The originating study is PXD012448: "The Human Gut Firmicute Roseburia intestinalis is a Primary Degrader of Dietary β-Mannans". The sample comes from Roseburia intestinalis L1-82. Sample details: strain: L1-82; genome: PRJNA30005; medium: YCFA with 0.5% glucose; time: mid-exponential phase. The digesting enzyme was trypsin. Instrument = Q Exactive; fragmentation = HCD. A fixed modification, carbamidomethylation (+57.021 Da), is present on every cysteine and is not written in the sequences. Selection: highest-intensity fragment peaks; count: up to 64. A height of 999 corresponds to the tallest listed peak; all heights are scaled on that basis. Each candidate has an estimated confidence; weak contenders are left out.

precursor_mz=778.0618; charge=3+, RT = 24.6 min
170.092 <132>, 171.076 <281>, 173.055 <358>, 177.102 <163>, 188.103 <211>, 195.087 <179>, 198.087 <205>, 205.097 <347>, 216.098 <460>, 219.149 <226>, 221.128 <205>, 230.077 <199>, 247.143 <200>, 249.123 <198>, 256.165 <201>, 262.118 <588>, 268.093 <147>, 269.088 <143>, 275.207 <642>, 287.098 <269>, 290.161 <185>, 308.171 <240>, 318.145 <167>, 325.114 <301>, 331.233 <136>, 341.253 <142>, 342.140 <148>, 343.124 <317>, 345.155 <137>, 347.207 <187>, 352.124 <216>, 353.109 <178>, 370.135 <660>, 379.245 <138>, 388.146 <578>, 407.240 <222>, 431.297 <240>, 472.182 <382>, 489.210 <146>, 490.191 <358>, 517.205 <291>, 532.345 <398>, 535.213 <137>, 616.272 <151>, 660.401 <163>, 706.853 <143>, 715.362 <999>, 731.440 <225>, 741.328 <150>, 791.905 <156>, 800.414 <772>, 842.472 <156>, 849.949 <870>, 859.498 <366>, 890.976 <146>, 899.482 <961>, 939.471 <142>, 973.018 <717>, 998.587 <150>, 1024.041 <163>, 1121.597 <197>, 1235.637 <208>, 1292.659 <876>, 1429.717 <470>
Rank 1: GDNTFVVGIHGNFDQAQTGVKK (confident)
Modified residues: none; Molecular formula: C102H158N30O33; Error: +1.2 ppm; Intensity explained: 75%; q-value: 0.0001; Protein: Threonine synthase (thrC, C7GDG6); Position in protein: 184-205; Species: Roseburia intestinalis; Measured neutral mass: 2331.164 Da; Order not shown by the fragments: G1-D2, G8-I9, F13-D14, G19-V20
Peak assignments:
b_2	173.055
int. NT-CO	188.103
int. HG	195.087
int. NT-H2O	198.087
int. NT	216.098
int. FV-CO	219.149
int. TF-CO	221.128
int. DN	230.077
int. FV	247.143
int. TF	249.123
int. VVG	256.165
int. NF	262.118
b_3-H2O	269.088
y_2	275.207
b_3	287.098
int. GIH	308.171
b_4-H2O	370.135
b_4	388.146
int. VGIH	407.240
y_4	431.297
b_5-H2O	517.205
y_5	532.345
b_5	535.213
b_6-H2O	616.272
y_6	660.401
y_13-NH3++	706.853
y_13++	715.362
y_7	731.440
y_15-NH3++	791.905
y_15++	800.414
y_8-NH3	842.472
y_16++	849.949
y_8	859.498
y_17-NH3++	890.976
y_17++	899.482
y_18++	973.018
y_10	1121.597
y_11	1235.637
y_12	1292.659
y_13	1429.717